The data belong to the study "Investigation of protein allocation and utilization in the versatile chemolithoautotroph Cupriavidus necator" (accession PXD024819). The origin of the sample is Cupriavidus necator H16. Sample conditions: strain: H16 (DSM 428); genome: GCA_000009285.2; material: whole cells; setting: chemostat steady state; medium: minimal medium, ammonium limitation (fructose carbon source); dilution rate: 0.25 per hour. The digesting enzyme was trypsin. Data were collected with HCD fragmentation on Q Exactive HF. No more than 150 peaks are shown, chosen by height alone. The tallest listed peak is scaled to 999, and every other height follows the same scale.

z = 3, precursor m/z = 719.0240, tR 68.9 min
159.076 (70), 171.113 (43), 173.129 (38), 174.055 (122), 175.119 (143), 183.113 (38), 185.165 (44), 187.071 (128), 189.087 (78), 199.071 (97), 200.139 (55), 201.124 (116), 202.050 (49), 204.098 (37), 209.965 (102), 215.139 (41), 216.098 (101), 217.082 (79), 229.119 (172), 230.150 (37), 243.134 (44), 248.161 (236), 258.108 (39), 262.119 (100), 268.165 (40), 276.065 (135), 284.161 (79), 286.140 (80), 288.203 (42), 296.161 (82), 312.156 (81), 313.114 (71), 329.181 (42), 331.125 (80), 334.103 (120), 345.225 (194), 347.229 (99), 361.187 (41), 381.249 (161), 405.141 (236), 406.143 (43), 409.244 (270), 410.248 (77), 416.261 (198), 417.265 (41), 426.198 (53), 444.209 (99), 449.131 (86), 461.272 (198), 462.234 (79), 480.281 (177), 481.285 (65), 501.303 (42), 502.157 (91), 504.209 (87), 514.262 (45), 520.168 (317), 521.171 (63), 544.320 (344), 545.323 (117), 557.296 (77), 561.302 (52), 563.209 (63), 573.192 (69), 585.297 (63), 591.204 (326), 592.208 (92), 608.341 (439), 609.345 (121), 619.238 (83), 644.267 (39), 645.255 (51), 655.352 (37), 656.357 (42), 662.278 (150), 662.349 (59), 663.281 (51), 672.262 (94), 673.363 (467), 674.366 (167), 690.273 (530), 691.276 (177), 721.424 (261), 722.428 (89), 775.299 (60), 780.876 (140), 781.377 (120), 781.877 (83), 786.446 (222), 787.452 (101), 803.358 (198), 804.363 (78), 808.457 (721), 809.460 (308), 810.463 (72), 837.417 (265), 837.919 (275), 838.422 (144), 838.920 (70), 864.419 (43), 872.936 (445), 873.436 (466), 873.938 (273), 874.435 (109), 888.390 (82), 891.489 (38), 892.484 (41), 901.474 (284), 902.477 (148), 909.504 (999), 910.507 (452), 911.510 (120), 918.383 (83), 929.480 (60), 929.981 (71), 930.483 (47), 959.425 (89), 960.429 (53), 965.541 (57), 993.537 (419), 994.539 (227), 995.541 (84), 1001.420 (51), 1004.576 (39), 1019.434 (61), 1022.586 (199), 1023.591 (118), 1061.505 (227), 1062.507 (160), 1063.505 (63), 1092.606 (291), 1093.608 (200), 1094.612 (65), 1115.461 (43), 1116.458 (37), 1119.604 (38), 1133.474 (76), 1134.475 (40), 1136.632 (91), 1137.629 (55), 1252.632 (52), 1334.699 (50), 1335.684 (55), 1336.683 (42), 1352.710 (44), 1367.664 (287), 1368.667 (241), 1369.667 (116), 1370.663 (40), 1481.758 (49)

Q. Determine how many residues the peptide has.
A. The peptide has 19 residues.

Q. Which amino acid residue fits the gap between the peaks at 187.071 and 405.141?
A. Between the peaks lies a gap of 218.070, matching tryptophan (W) with dioxidation, for which the residue mass is 218.069.

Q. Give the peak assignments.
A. y2 +TK = 248.161 | y3 +V = 347.229 | y4 +N = 461.272 | y5 +F = 608.341 | y6 +L = 721.424 | y7 +S = 808.457 | y8 +T = 909.504 | y9 +L = 1022.586 | y10 +N = 1136.632 | y12 +DT = 1352.710 | b2 +AD = 187.071 | b3 +W(diox) = 405.141 | b4 +D = 520.168 | b5 +A = 591.204 | b6 +V = 690.273 | b7 +I = 803.358 | b8 +D = 918.383 | b9 +T = 1019.434 | b10 +N = 1133.474 | y2-H2O = 230.150 | y5-NH3(2+) = 296.161 | y8-H2O = 891.489 | y8-NH3 = 892.484 | y9-H2O = 1004.576 | y10-NH3 = 1119.604 | y12-H2O = 1334.699 | y12-NH3 = 1335.684 | b4-H2O = 502.157 | b5-H2O = 573.192 | b6-H2O = 672.262 | b9-H2O = 1001.420 | b10-H2O = 1115.461 | a2 = 159.076 | a5 = 563.209 | a6 = 662.278 | int(AV) = 171.113 | int(SL-CO) = 173.129 | int(SL-H2O) = 183.113 | int(TS) = 189.087 | int(DT-H2O) = 199.071 | int(SL) = 201.124 | int(LT) = 215.139 | int(TN) = 216.098 | int(DT) = 217.082 | int(ID) = 229.119 | int(FN) = 262.119 | int(DAV) = 286.140 | int(DTN-H2O) = 313.114 | int(TNL) = 329.181 | int(DTN) = 331.125 | int(DW(diox)) = 334.103 | int(FNV) = 361.187 | int(IDTN) = 444.209 | int(DW(diox)D) = 449.131 | int(SLFN) = 462.234 | int(W(diox)DAV) = 504.209 | b3+i = 406.143 | b4+i = 521.171 | b5+i = 592.208 | y5+i = 609.345 | a6+i = 663.281 | b6+i = 691.276 | y6+i = 722.428 | b7+i = 804.363 | y7+i = 809.460 | y7+2i = 810.463 | y8+i = 910.507 | y8+2i = 911.510 | y9+i = 1023.591 | b10-H2O+i = 1116.458 | b10+i = 1134.475 | y10+i = 1137.629 | y12-NH3+i = 1336.683

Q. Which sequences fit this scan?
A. {"ADW(diox)DAVIDTNLTSLFNVTK": 0.90}

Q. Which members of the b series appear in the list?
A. b2, b3, b4, b5, b6, b7, b8, b9 and b10.

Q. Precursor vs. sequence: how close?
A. Compared with the calculated m/z (719.0233), the error amounts to +1.0 ppm.